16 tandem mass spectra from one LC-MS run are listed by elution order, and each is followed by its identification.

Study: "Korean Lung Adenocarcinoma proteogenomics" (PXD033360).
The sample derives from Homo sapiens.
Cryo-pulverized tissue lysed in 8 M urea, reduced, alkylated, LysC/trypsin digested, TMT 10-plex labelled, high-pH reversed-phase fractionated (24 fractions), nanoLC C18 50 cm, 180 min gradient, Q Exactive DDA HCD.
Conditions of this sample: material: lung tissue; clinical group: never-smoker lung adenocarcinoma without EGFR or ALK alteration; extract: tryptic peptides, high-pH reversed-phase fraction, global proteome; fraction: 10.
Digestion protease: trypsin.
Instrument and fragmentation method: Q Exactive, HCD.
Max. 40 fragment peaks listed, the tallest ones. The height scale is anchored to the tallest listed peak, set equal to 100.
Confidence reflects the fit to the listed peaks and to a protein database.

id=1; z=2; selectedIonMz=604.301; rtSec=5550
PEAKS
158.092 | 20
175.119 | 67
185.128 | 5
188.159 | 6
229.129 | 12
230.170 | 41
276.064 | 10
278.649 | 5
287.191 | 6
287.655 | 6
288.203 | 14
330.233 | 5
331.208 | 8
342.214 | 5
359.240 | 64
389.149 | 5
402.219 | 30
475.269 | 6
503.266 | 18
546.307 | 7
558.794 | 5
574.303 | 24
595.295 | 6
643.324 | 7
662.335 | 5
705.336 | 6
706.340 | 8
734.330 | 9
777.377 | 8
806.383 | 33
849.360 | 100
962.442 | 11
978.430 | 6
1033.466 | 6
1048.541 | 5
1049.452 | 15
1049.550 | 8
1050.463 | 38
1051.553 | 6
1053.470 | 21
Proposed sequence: [TMT6plex]-GDTAC[Carbamidomethyl]DLAR
Certainty: 99%
PTMs: a TMT 6/10/11-plex tag on the N-terminus and carbamidomethylation on C5 | Protein match: Cyclin-dependent kinase 4 inhibitor C (CDKN2C, P42773)
Fragment matches: 175.119 y1, 359.240 y3, 705.336 y6, 806.383 y7, 287.191 b1, 402.219 b2, 503.266 b3, 574.303 b4, 734.330 b5, 849.360 b6, 962.442 b7, 158.092 y1-NH3, 229.129 y2-NH3, 342.214 y3-NH3, 475.269 a3, 546.307 a4, 706.340 a5, 595.295 precursor-H2O^2, 185.128 internal LA, 276.064 internal C[Carbamidomethyl]D, 389.149 internal C[Carbamidomethyl]DL, 230.170 intact tag

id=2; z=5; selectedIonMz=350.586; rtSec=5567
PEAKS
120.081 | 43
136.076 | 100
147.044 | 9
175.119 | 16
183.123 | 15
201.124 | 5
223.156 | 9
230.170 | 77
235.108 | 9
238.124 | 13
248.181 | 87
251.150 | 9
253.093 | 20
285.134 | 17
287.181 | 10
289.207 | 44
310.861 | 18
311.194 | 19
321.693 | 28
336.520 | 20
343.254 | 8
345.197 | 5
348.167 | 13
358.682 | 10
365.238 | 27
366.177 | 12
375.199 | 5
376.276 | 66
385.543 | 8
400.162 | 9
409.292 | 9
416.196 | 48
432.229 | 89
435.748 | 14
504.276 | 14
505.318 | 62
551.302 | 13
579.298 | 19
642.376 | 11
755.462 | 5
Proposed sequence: [TMT6plex]-YSDFHDLHEK[TMT6plex]
Certainty: 99%
PTMs: a TMT 6/10/11-plex tag on the N-terminus and a TMT 6/10/11-plex tag on K10 | Protein match: Nischarin (NISCH, Q9Y2I1)
Fragment matches: 376.276 y1, 505.318 y2, 642.376 y3, 321.693 y3^2, 755.462 y4, 435.748 y5^2, 504.276 y6^2, 336.520 y6^3, 385.543 y7^3, 365.238 a1, 366.177 internal HDL, 400.162 internal DFH, 120.081 imm. F, 136.076 imm. Y, 230.170 intact tag

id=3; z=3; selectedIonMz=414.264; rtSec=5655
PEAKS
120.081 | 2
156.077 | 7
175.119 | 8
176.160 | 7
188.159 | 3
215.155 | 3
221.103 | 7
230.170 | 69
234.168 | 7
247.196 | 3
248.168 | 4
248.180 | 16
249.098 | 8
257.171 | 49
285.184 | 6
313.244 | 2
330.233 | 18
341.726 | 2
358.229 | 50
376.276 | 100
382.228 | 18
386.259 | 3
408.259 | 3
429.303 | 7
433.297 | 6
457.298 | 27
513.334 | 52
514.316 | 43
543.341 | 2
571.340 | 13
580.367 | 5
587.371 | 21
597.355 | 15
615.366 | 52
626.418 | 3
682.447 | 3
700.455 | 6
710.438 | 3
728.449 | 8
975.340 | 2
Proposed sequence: [TMT6plex]-QVGTLHK[TMT6plex]
Certainty: 99%
PTMs: a TMT 6/10/11-plex tag on the N-terminus and a TMT 6/10/11-plex tag on K7 | Protein match: Epithelial splicing regulatory protein 2 (ESRP2, Q9H6T0)
Fragment matches: 376.276 y1, 513.334 y2, 257.171 y2^2, 626.418 y3, 358.229 b1, 457.298 b2, 514.316 b3, 615.366 b4, 728.449 b5, 597.355 b4-H2O, 710.438 b5-H2O, 330.233 a1, 429.303 a2, 587.371 a4, 700.455 a5, 408.259 precursor-H2O^3, 230.170 intact tag

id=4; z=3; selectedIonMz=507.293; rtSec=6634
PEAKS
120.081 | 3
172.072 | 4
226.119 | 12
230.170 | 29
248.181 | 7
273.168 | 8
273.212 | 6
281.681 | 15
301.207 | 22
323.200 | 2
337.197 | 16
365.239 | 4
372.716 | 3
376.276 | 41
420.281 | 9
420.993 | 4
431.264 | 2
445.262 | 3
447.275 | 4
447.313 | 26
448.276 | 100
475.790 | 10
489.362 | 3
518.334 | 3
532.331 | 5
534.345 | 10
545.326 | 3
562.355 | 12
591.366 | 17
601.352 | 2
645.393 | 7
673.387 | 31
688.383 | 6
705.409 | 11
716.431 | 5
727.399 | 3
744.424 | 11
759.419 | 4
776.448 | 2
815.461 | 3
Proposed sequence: [TMT6plex]-AFPQAANGSAK[TMT6plex]
Certainty: 99%
PTMs: a TMT 6/10/11-plex tag on the N-terminus and a TMT 6/10/11-plex tag on K11 | Protein match: Acyl-protein thioesterase 2 (LYPLA2, O95372)
Fragment matches: 376.276 y1, 447.313 y2, 534.345 y3, 591.366 y4, 705.409 y5, 776.448 y6, 301.207 b1, 448.276 b2, 545.326 b3, 673.387 b4, 744.424 b5, 815.461 b6, 688.383 y5-NH3, 759.419 y6-NH3, 727.399 b5-NH3, 273.212 a1, 420.281 a2, 645.393 a4, 716.431 a5, 172.072 internal NG, 226.119 internal PQ, 120.081 imm. F, 230.170 intact tag

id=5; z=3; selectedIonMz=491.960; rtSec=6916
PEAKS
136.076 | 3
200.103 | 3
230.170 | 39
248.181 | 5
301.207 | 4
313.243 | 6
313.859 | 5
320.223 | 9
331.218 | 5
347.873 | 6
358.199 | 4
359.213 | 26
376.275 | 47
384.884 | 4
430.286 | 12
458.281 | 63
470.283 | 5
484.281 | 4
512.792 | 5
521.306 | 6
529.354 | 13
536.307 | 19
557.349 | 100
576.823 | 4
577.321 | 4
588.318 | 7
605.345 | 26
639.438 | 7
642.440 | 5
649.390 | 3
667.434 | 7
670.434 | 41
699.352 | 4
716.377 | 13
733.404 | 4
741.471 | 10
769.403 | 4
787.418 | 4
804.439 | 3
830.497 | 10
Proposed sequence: [TMT6plex]-EVVIAQNDK[TMT6plex]
Certainty: 99%
PTMs: a TMT 6/10/11-plex tag on the N-terminus and a TMT 6/10/11-plex tag on K9 | Protein match: Protein transport protein Sec31A (SEC31A, O94979)
Fragment matches: 376.275 y1, 605.345 y3, 733.404 y4, 804.439 y5, 359.213 b1, 458.281 b2, 557.349 b3, 670.434 b4, 741.471 b5, 588.318 y3-NH3, 716.377 y4-NH3, 358.199 y4-H2O^2, 787.418 y5-NH3, 331.218 a1, 430.286 a2, 529.354 a3, 642.440 a4, 200.103 internal AQ, 230.170 intact tag

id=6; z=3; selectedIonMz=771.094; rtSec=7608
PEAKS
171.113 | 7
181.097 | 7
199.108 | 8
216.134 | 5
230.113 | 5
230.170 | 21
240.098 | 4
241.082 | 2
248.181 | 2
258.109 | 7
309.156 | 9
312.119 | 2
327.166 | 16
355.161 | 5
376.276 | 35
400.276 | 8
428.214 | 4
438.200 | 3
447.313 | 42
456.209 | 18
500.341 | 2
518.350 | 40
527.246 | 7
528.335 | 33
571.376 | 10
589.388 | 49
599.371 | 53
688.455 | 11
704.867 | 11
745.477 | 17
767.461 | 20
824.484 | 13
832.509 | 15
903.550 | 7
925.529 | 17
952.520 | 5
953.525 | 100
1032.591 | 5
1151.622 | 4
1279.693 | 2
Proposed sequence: [TMT6plex]-GLQAPAGEPTQEASGVAAAK[TMT6plex]
Certainty: 99%
PTMs: a TMT 6/10/11-plex tag on the N-terminus and a TMT 6/10/11-plex tag on K20 | Protein match: ATP-binding cassette sub-family D member 1 (ABCD1, P33897)
Fragment matches: 376.276 y1, 447.313 y2, 518.350 y3, 589.388 y4, 688.455 y5, 745.477 y6, 832.509 y7, 903.550 y8, 1032.591 y9, 400.276 b2, 528.335 b3, 599.371 b4, 767.461 b6, 824.484 b7, 953.525 b8, 1151.622 b10, 1279.693 b11, 571.376 y4-H2O, 500.341 a3, 925.529 a8, 171.113 internal VA, 181.097 internal PT-H2O, 199.108 internal PT, 230.113 internal TQ, 240.098 internal QE-H2O, 258.109 internal QE, 309.156 internal PTQ-H2O, 327.166 internal PTQ, 355.161 internal PAGE, 456.209 internal EPTQ, 527.246 internal PTQEA, 230.170 intact tag

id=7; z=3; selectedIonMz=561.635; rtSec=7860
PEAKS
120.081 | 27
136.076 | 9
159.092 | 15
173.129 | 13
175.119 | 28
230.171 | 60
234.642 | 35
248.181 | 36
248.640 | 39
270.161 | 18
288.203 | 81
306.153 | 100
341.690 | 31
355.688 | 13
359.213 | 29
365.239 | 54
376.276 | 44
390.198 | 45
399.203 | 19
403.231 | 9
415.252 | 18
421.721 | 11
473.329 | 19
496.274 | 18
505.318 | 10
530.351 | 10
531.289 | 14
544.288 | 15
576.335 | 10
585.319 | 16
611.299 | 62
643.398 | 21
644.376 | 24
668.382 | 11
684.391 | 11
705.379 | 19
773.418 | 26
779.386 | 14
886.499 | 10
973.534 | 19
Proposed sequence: [TMT6plex]-EHDVSLEIQDLR
Certainty: 99%
PTMs: a TMT 6/10/11-plex tag on the N-terminus | Protein match: Hyaluronan and proteoglycan link protein 3 (HAPLN3, Q96S86)
Fragment matches: 175.119 y1, 288.203 y2, 403.231 y3, 531.289 y4, 644.376 y5, 773.418 y6, 886.499 y7, 973.534 y8, 359.213 b1, 496.274 b2, 248.640 b2^2, 611.299 b3, 306.153 b3^2, 355.688 b4^2, 399.203 b5^2, 779.386 b5-H2O, 390.198 b5-H2O^2, 230.171 intact tag

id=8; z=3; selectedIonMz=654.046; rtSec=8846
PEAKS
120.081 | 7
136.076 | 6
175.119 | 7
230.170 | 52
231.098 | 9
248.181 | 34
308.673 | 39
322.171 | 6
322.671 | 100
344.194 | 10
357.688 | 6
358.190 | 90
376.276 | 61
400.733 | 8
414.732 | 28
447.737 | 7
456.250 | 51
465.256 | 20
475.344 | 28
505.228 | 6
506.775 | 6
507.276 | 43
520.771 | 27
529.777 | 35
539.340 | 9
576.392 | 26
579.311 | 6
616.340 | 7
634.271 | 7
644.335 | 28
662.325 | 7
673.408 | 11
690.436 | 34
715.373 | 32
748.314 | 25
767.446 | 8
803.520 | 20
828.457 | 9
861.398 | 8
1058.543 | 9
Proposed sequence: [TMT6plex]-YNHAITEVINTVK[TMT6plex]
Certainty: 99%
PTMs: a TMT 6/10/11-plex tag on the N-terminus and a TMT 6/10/11-plex tag on K13 | Protein match: Single-pass membrane and coiled-coil domain-containing protein 3 (SMCO3, A2RU48)
Fragment matches: 376.276 y1, 475.344 y2, 576.392 y3, 690.436 y4, 803.520 y5, 507.276 b2, 644.335 b3, 322.671 b3^2, 715.373 b4, 358.190 b4^2, 828.457 b5, 414.732 b5^2, 465.256 b6^2, 1058.543 b7, 529.777 b7^2, 579.311 b8^2, 673.408 y4-NH3, 456.250 b6-H2O^2, 520.771 b7-H2O^2, 616.340 a3, 231.098 internal TE, 136.076 imm. Y, 230.170 intact tag

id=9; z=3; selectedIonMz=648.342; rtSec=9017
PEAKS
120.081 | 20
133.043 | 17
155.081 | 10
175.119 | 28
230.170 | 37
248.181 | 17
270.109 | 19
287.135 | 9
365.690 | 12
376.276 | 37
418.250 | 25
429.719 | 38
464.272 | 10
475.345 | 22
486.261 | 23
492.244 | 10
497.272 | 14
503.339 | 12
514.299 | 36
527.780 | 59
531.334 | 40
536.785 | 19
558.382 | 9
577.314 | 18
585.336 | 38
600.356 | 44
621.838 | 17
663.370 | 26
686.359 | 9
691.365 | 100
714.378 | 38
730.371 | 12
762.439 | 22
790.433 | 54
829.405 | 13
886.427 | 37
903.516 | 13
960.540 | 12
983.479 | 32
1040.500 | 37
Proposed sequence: [TMT6plex]-TSLC[Carbamidomethyl]VLGPGDEAPLER
Certainty: 99%
PTMs: a TMT 6/10/11-plex tag on the N-terminus and carbamidomethylation on C4 | Protein match: Dysferlin (DYSF, O75923)
Fragment matches: 175.119 y1, 514.299 y4, 585.336 y5, 714.378 y6, 829.405 y7, 886.427 y8, 983.479 y9, 492.244 y9^2, 1040.500 y10, 418.250 b2, 531.334 b3, 691.365 b4, 790.433 b5, 903.516 b6, 960.540 b7, 287.135 y2-NH3, 497.272 y4-NH3, 503.339 a3, 663.370 a4, 762.439 a5, 155.081 internal GP, 270.109 internal PGD, 133.043 imm. C(cam), 230.170 intact tag

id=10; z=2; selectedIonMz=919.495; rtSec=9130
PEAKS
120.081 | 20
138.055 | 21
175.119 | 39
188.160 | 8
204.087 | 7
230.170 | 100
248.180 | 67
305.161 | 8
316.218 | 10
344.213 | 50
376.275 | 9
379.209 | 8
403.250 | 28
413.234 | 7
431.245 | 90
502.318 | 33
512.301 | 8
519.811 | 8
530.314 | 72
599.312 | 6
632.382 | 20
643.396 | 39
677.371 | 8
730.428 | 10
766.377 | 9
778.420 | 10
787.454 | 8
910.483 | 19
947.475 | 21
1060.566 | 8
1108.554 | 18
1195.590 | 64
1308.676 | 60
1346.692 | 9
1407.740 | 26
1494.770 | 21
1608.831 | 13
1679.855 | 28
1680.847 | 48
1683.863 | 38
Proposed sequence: [TMT6plex]-NSVISGC[Carbamidomethyl]ITGGAIGFR
Certainty: 99%
PTMs: a TMT 6/10/11-plex tag on the N-terminus and carbamidomethylation on C7 | Protein match: Mitochondrial import inner membrane translocase subunit Tim22 (TIMM22, Q9Y584)
Fragment matches: 175.119 y1, 379.209 y3, 677.371 y7, 778.420 y8, 1108.554 y11, 1195.590 y12, 1308.676 y13, 1407.740 y14, 1494.770 y15, 344.213 b1, 431.245 b2, 530.314 b3, 643.396 b4, 730.428 b5, 787.454 b6, 947.475 b7, 1060.566 b8, 1346.692 b12, 305.161 y2-NH3, 413.234 b2-H2O, 512.301 b3-H2O, 316.218 a1, 403.250 a2, 502.318 a3, 910.483 precursor-H2O^2, 120.081 imm. F, 230.170 intact tag

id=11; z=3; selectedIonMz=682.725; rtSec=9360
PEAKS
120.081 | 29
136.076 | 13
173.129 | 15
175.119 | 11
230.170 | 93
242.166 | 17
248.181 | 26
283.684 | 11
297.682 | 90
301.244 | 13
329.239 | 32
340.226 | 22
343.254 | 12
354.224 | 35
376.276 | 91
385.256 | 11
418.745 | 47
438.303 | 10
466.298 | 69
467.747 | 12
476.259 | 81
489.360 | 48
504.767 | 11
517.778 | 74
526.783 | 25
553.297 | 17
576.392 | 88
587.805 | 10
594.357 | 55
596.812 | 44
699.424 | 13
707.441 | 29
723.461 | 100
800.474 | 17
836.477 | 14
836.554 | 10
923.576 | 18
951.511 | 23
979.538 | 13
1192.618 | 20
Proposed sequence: [TMT6plex]-VHQLEDTASIFSLK[TMT6plex]
Certainty: 99%
PTMs: a TMT 6/10/11-plex tag on the N-terminus and a TMT 6/10/11-plex tag on K14 | Protein match: Cyclin-dependent kinase 18 (CDK18, Q07002)
Fragment matches: 376.276 y1, 489.360 y2, 576.392 y3, 723.461 y4, 923.576 y6, 329.239 b1, 466.298 b2, 594.357 b3, 297.682 b3^2, 707.441 b4, 354.224 b4^2, 836.477 b5, 418.745 b5^2, 951.511 b6, 476.259 b6^2, 526.783 b7^2, 467.747 b6-NH3^2, 517.778 b7-H2O^2, 553.297 b8-H2O^2, 1192.618 b9-H2O, 596.812 b9-H2O^2, 301.244 a1, 438.303 a2, 120.081 imm. F, 230.170 intact tag

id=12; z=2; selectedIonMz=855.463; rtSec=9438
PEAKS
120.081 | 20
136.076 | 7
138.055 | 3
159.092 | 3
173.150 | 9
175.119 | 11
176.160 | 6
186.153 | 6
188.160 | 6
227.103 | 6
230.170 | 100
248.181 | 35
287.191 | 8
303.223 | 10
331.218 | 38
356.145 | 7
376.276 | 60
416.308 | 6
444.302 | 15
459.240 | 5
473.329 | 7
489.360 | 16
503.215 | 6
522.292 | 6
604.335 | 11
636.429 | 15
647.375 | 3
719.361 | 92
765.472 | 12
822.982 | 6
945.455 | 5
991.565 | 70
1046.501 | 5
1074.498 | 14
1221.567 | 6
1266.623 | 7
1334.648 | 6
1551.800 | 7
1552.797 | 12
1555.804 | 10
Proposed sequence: [TMT6plex]-TIC[Carbamidomethyl]DPEEFLK[TMT6plex]
Certainty: 99%
PTMs: a TMT 6/10/11-plex tag on the N-terminus, carbamidomethylation on C3 and a TMT 6/10/11-plex tag on K10 | Protein match: Rho guanine nucleotide exchange factor 6 (ARHGEF6, Q15052)
Fragment matches: 376.276 y1, 489.360 y2, 636.429 y3, 765.472 y4, 991.565 y6, 1266.623 y8, 331.218 b1, 444.302 b2, 604.335 b3, 719.361 b4, 945.455 b6, 1074.498 b7, 1221.567 b8, 1334.648 b9, 303.223 a1, 416.308 a2, 1046.501 a7, 227.103 internal PE, 356.145 internal PEE, 503.215 internal PEEF, 120.081 imm. F, 230.170 intact tag

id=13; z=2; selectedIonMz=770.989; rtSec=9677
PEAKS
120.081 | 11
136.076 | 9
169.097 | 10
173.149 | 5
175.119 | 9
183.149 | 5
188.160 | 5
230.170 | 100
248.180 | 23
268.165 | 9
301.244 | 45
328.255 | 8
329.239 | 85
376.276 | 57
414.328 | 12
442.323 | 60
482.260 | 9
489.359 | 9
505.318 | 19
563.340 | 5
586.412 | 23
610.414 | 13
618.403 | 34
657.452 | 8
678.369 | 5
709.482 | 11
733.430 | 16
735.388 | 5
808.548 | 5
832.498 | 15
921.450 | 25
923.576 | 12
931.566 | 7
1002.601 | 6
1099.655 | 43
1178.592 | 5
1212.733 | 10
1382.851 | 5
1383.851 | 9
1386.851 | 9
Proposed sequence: [TMT6plex]-VLPAVVDIEK[TMT6plex]
Certainty: 99%
PTMs: a TMT 6/10/11-plex tag on the N-terminus and a TMT 6/10/11-plex tag on K10 | Protein match: Very large A-kinase anchor protein (CRYBG3, Q68DQ2)
Fragment matches: 376.276 y1, 505.318 y2, 618.403 y3, 733.430 y4, 832.498 y5, 931.566 y6, 1002.601 y7, 1099.655 y8, 1212.733 y9, 329.239 b1, 442.323 b2, 610.414 b4, 709.482 b5, 808.548 b6, 923.576 b7, 301.244 a1, 414.328 a2, 169.097 internal PA, 268.165 internal PAV, 482.260 internal PAVVD, 230.170 intact tag

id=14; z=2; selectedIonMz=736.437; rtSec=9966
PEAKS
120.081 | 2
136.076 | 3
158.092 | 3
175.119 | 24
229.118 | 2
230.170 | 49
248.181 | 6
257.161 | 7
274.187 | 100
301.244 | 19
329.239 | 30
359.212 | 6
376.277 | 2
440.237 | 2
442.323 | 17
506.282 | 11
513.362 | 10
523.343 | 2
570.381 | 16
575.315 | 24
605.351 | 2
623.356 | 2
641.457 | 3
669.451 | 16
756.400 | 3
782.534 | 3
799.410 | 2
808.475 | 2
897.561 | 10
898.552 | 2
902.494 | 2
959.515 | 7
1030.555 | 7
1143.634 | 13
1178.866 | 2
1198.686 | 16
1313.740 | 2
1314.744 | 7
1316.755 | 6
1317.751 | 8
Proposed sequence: [TMT6plex]-VLAGVLDSVDVR
Certainty: 99%
PTMs: a TMT 6/10/11-plex tag on the N-terminus | Protein match: Carbohydrate sulfotransferase 14 (CHST14, Q8NCH0)
Fragment matches: 175.119 y1, 274.187 y2, 575.315 y5, 902.494 y8, 959.515 y9, 1030.555 y10, 1143.634 y11, 329.239 b1, 442.323 b2, 513.362 b3, 570.381 b4, 669.451 b5, 782.534 b6, 897.561 b7, 1198.686 b10, 158.092 y1-NH3, 257.161 y2-NH3, 301.244 a1, 641.457 a5, 229.118 internal LD, 230.170 intact tag

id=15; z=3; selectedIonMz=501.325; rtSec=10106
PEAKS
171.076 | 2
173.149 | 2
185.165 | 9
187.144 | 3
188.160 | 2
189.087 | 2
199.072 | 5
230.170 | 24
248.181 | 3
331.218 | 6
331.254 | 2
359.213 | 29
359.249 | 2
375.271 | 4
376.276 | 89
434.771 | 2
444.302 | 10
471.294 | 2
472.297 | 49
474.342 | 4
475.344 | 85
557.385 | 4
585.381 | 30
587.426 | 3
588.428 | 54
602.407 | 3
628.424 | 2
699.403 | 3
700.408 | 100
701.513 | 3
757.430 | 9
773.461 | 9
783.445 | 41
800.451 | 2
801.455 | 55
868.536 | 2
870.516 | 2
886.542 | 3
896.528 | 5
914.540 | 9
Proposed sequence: [TMT6plex]-ELIDTILVK[TMT6plex]
Certainty: 99%
PTMs: a TMT 6/10/11-plex tag on the N-terminus and a TMT 6/10/11-plex tag on K9
Fragment matches: 376.276 y1, 475.344 y2, 588.428 y3, 701.513 y4, 359.213 b1, 472.297 b2, 585.381 b3, 700.408 b4, 801.455 b5, 914.540 b6, 359.249 y1-NH3, 783.445 b5-H2O, 896.528 b6-H2O, 331.218 a1, 444.302 a2, 557.385 a3, 773.461 a5, 886.542 a6, 230.170 intact tag

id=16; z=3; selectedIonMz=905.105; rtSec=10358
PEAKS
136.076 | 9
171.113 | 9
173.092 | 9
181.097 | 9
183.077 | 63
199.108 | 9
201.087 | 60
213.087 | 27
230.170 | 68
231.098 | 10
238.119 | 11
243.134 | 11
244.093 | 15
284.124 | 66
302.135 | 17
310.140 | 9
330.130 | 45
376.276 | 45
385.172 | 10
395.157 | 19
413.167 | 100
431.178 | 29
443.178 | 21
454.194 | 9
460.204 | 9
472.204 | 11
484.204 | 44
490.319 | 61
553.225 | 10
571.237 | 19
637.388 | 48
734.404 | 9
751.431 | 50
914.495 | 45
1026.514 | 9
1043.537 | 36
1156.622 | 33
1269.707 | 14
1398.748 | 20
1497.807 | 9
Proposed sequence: [Acetyl]-SAETASGPTEDQVEILEYNFNK[TMT6plex]
Certainty: 99%
PTMs: acetylation on the N-terminus and a TMT 6/10/11-plex tag on K22 | Protein match: Homeodomain-only protein (HOPX, Q9BPY8)
Fragment matches: 376.276 y1, 490.319 y2, 637.388 y3, 751.431 y4, 914.495 y5, 1043.537 y6, 1156.622 y7, 1269.707 y8, 1398.748 y9, 1497.807 y10, 201.087 b2, 330.130 b3, 431.178 b4, 734.404 y4-NH3, 1026.514 y6-NH3, 183.077 b2-H2O, 413.167 b4-H2O, 484.204 b5-H2O, 571.237 b6-H2O, 173.092 a2, 302.135 a3, 171.113 internal PT-CO, 181.097 internal PT-H2O, 199.108 internal PT, 213.087 internal ET-H2O, 231.098 internal ET, 243.134 internal EI, 244.093 internal DQ, 385.172 internal GPTE, 443.178 internal PTED, 472.204 internal EDQV, 136.076 imm. Y, 230.170 intact tag